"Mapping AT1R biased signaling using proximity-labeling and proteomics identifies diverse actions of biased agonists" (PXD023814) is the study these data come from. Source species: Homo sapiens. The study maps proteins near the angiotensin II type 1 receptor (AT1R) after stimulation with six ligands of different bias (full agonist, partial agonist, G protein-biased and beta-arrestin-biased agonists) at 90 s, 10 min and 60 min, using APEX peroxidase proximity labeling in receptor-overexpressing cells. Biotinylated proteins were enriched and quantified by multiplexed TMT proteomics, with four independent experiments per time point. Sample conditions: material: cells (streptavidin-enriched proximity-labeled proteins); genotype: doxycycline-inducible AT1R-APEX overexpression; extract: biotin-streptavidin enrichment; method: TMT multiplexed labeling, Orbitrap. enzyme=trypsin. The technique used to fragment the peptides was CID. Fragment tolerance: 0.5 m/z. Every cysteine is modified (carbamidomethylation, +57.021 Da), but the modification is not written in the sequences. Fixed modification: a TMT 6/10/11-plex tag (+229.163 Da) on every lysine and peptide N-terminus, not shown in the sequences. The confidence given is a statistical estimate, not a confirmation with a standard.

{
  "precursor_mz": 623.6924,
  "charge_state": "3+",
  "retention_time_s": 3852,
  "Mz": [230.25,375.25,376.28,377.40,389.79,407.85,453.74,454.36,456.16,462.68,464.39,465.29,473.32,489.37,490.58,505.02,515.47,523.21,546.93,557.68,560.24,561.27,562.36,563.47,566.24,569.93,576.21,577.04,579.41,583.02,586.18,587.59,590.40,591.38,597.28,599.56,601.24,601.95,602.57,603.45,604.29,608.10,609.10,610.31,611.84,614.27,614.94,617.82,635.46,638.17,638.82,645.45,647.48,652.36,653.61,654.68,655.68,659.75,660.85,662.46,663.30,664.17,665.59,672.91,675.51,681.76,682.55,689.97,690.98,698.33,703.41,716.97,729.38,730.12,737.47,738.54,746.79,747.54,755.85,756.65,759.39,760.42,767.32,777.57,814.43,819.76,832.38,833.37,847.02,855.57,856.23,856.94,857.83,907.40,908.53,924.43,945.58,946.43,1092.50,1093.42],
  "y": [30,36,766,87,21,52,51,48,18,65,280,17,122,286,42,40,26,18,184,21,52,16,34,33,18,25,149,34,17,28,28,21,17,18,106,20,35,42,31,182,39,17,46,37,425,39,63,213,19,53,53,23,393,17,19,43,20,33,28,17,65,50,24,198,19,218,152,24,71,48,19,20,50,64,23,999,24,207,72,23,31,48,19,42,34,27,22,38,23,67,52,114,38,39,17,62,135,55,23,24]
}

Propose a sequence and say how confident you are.
  EVCITIFNSSIK - high, 99%

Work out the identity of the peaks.
y1 (376.28), y2 (489.37), y3 (576.21), y4 (663.30), y5 (777.57), y6 (924.43), b5 (832.38), b6 (945.58), b6 2+ (473.32), b7 (1092.50), b7 2+ (546.93), b9 2+ (647.48), b11 2+ (747.54), b6-H2O 2+ (464.39), b10-H2O 2+ (681.76), b11-H2O 2+ (738.54), y1 isotope (377.40), y3 isotope (577.04), b6 isotope (946.43)